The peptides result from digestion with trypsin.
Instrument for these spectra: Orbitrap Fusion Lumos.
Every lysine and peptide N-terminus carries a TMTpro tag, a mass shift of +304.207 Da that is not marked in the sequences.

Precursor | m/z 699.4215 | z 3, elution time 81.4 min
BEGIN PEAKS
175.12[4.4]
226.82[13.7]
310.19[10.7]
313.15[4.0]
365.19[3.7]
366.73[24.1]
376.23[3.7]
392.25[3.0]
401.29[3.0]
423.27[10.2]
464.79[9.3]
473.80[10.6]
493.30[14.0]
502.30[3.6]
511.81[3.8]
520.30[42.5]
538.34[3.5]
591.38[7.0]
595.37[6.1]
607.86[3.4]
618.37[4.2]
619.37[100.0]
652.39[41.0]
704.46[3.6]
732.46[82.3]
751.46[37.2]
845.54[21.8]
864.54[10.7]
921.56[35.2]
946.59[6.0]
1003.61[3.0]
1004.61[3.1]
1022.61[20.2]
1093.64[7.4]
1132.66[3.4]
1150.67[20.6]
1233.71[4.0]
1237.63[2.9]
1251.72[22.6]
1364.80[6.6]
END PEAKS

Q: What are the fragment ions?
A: y1 +R (175.12), y3 +LL (401.29), y4 +H (538.34), y5 +G (595.37), y6 +G (652.39), y7 +V (751.46), y7^2+ (376.23), y8 +L (864.54), y9 +G (921.56), y10 +T (1022.61), y10^2+ (511.81), y11 +A (1093.64), y12 +G (1150.67), y13 +T (1251.72), y14 +I (1364.80), b1 +S (392.25), b2 +Q (520.30), b3 +V (619.37), b4 +L (732.46), b5 +I (845.54), b6 +T (946.59), b7 +G (1003.61), y12-H2O (1132.66), y13-H2O (1233.71), b2-H2O (502.30), a3 (591.38), a4 (704.46), int. GGHL (365.19), b7 M+1 (1004.61)

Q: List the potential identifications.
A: SQVLITGATGLVGGHLLR
Confidence: confident

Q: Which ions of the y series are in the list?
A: y1, y3, y4, y5, y6, y7, y8, y9, y10, y11, y12, y13 and y14.

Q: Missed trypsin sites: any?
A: None present.